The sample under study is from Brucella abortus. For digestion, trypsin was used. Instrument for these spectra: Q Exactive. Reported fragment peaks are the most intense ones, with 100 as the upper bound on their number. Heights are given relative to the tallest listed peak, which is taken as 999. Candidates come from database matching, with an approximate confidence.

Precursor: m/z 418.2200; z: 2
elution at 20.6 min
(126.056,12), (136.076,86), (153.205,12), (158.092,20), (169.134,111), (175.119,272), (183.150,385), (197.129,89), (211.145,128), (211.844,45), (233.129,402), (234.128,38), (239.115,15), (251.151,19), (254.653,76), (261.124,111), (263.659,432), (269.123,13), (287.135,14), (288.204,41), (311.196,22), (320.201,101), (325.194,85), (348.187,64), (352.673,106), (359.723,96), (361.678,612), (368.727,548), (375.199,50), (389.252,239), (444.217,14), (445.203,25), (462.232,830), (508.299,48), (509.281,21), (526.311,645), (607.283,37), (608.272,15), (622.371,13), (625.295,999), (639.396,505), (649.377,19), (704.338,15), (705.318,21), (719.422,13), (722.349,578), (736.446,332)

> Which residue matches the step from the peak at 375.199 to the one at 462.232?
Here the gap is 87.033, a match for serine (S) with its residue mass of 87.032.

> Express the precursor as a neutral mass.
834.425 Da; that is (m/z − 1.00728) times 2.

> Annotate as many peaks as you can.
imm(Y) = 136.08, y1-NH3 = 158.09, y1 = 175.12, a2 = 183.15, b2 = 211.15, internal PY-CO = 233.13, internal PY = 261.12, y2-NH3 = 287.14, y6-H2O^2+ = 352.67, y6^2+ = 361.68, y3 = 375.20, y4-H2O = 444.22, y4-NH3 = 445.20, y4 = 462.23, y5-H2O = 607.28, y5-NH3 = 608.27, y5 = 625.30, y6-H2O = 704.34, y6-NH3 = 705.32, y6 = 722.35

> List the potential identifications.
* IPYSAER, probability 0.99
Apparently also in the isolation window: VPLHTLR (2+, m/z 418.26): b2 = 197.13, y2 = 288.20, y3 = 389.25, y4 = 526.31, y5 = 639.40, y6 = 736.45